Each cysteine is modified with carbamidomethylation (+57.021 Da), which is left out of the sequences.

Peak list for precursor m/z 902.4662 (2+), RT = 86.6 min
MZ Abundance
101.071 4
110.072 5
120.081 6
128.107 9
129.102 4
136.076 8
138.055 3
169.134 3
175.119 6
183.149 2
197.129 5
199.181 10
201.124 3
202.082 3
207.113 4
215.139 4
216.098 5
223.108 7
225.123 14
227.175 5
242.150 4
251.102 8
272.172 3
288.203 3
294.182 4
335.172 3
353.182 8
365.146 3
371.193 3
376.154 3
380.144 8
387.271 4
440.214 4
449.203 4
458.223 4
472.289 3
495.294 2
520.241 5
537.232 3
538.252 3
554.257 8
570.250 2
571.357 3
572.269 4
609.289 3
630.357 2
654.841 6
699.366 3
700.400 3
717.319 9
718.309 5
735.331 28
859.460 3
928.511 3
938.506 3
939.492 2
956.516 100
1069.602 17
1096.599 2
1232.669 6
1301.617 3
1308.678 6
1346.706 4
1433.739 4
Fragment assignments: 175.119 y1; 288.203 y2; 387.271 y3; 630.357 y5; 859.460 y7; 956.516 y8; 1069.602 y9; 1232.669 y10; 1346.706 y11; 1433.739 y12; 371.193 b3; 458.223 b4; 572.269 b5; 735.331 b6; 938.506 y8-H2O; 939.492 y8-NH3; 225.123 b2-H2O; 353.182 b3-H2O; 440.214 b4-H2O; 554.257 b5-H2O; 717.319 b6-H2O; 718.309 b6-NH3; 128.107 a1; 215.139 a2; 202.082 internal SN; 216.098 internal SQ; 365.146 internal SNY; 570.250 internal PTQQD; 101.071 imm. Q; 136.076 imm. Y
Candidate: [Acetyl]-ISQSNYIPTQQDVLR
Match confidence: 99%
Chemical formula: C78H126N22O27
Calculated mass: 1802.9163 Da
Error: +0.9 ppm
Species: Homo sapiens
Observed mass: 1802.918 Da
Order taken from the database: I1-Q3, T9-Q10, Q11-D12

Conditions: Origin (species): Homo sapiens. The sample: strain: SH-SY5Y; material: cells; genotype: tetracycline-inducible TrkA expression, induced; treatment: NGF, unstimulated control (SILAC mix); method: Q Exactive, triple SILAC labelling; extract: whole proteome, fractionated; silac time points: 0, 24, 48 h; fraction: F8. Peptides were produced with trypsin as the protease. Fragment ions were generated by HCD.